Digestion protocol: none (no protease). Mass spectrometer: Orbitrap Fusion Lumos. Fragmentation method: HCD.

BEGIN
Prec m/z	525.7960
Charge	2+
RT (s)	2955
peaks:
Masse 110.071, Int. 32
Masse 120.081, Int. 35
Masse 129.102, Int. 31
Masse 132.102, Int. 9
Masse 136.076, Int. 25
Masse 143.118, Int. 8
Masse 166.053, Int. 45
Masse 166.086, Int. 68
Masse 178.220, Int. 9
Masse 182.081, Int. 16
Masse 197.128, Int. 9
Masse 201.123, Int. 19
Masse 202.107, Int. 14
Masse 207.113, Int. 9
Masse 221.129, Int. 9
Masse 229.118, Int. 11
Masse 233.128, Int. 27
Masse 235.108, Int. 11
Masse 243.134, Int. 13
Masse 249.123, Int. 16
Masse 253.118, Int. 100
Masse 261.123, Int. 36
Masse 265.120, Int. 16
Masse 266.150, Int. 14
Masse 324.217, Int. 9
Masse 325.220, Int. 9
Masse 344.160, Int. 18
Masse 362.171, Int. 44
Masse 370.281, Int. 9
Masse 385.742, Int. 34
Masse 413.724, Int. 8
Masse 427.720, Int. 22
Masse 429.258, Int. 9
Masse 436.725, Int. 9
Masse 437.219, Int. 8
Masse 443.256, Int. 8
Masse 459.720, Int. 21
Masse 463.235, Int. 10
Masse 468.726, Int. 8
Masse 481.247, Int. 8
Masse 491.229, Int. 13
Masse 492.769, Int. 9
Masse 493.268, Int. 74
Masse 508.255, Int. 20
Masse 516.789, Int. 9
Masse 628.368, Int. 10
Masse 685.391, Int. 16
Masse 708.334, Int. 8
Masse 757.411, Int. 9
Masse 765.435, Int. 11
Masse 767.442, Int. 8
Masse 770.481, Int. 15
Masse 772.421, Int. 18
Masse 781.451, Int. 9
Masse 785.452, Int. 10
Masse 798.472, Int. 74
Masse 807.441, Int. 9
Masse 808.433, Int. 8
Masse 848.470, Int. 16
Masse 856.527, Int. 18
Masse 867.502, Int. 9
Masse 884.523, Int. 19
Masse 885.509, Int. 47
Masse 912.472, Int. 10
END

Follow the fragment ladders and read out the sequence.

The 2+ precursor at m/z 525.7960 corresponds to a neutral mass of 1049.577 Da.

The b ions, taken from the N-terminus, build up from a proton (1.007):
b? 370.281: +369.274 = a stretch of undetermined residues
b? 628.368: +258.087 = tentatively E + E
b? 685.391: +57.023 = G
b? 798.472: +113.081 = L/I
b? 885.509: +87.037 = S
(MH+ - H2O) less the final b ion: 147.07 = F

From these steps alone: [369.274 Da][258.087 Da]GLSF. L = Leu or Ile.

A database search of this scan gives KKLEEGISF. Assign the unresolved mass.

KKL accounts for the 369.274 gap (calc. 369.274).
EE accounts for the 258.087 gap (calc. 258.085).
Peptide mass: 1049.576 Da (calculated).

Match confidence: 99%
Matched peaks: imm F = 120.081; y1 = 166.086; y2-H2O = 235.108; y2 = 253.118; b3 = 370.281; b8++ = 443.256; parent-H2O++ = 516.789; b5 = 628.368; b6 = 685.391; a7 = 770.481; b7-NH3 = 781.451; b7 = 798.472; b8-H2O = 867.502; b8 = 885.509